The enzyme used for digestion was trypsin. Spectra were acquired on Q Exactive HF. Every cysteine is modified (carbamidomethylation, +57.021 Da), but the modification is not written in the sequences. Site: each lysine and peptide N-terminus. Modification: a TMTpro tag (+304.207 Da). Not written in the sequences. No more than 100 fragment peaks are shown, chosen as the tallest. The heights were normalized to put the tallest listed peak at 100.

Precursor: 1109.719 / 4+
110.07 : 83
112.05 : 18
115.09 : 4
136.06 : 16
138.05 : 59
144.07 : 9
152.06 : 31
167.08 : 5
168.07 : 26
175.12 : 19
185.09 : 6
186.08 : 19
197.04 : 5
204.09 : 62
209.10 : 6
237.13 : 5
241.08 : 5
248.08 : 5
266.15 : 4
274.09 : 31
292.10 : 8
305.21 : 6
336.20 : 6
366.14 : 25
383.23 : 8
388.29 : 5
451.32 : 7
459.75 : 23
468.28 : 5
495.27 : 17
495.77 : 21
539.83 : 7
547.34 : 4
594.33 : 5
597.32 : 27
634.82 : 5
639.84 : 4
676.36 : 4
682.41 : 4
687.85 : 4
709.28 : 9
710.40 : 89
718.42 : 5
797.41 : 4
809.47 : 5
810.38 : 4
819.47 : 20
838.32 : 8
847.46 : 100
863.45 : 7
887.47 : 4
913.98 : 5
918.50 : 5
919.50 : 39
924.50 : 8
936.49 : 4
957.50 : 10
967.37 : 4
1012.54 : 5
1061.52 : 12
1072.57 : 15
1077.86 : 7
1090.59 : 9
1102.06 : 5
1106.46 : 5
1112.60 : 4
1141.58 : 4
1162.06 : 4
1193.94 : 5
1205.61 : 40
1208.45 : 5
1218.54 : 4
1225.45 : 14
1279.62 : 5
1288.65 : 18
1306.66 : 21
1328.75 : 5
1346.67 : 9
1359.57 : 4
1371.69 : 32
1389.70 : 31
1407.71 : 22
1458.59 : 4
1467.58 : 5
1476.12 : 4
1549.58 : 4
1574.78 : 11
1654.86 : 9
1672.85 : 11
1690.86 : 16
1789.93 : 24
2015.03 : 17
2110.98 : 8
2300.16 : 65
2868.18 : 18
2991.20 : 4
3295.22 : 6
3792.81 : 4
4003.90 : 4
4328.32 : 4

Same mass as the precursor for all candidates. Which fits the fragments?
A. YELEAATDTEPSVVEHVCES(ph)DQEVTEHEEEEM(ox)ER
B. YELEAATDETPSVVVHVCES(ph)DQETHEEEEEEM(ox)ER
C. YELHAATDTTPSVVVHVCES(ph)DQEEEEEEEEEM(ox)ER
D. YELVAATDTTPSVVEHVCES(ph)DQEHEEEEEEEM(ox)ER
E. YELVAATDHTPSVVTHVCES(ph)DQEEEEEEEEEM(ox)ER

YELHAATDTTPSVVVHVCES(ph)DQEEEEEEEEEM(ox)ER, option C. b and y ion matches: 7 for A, 8 for B, 18 for C, 9 for D and 9 for E.

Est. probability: 98%
Peak labels: imm(H) (110.07) | PS-H2O internal (167.08) | y1 (175.12) | PS internal (185.09) | HA internal (209.10) | VH internal (237.13) | tag ion (305.21) | VVH internal (336.20) | PSVV internal (383.23) | b5^2 (459.75) | b1 (468.28) | b6^2 (495.27) | b6^2 M+1 (495.77) | b2 (597.32) | a3 (682.41) | y5 (709.28) | b3 (710.40) | a4 (819.47) | y6 (838.32) | b4 (847.46) | b5 (918.50) | y7 (967.37) | b7-H2O (1072.57) | b7 (1090.59) | b8 (1205.61) | y9 (1225.45) | b9-H2O (1288.65) | b9 (1306.66) | b10-H2O (1389.70) | b10 (1407.71) | b13-H2O (1672.85) | b13 (1690.86) | b14 (1789.93)